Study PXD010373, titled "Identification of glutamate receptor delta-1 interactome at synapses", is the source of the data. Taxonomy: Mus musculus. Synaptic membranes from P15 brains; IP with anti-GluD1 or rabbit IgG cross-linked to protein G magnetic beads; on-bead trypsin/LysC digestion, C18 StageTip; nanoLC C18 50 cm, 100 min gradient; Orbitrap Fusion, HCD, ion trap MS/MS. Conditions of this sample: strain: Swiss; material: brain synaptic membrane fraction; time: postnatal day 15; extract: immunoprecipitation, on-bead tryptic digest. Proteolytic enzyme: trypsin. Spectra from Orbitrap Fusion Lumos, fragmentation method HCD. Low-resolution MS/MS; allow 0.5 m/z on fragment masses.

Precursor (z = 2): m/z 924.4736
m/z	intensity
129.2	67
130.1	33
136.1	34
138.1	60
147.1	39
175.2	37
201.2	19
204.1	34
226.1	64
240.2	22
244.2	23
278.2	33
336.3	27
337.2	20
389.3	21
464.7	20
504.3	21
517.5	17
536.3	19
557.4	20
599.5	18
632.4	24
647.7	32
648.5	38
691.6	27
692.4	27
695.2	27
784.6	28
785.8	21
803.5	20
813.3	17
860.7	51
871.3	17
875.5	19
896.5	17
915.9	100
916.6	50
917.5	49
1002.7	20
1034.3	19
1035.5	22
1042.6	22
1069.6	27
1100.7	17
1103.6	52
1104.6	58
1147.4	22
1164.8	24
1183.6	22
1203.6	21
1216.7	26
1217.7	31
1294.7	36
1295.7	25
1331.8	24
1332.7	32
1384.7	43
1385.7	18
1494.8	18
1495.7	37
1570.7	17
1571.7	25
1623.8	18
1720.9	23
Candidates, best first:
* KPQYDIWGNTVNVASR | firm, 99%
Modified residues: none
Molecular formula: C82H126N24O25
Calculated mass: 1846.9326 Da
Matched intensity: 30%
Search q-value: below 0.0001
Order not fixed by the main ion series: K1-P2, G8-T10, V11-S15
Fragment annotation: 136.1 (Y immonium) | 175.2 (y1) | 226.1 (b2) | 244.2 (y2-H2O) | 336.3 (b3-H2O) | 517.5 (b4) | 632.4 (b5) | 860.7 (y15^2 or y8) | 915.9 (parent-H2O^2) | 917.5 (y9) | 1103.6 (y10) | 1203.6 (b10) | 1216.7 (y11) | 1331.8 (y12) | 1494.8 (y13)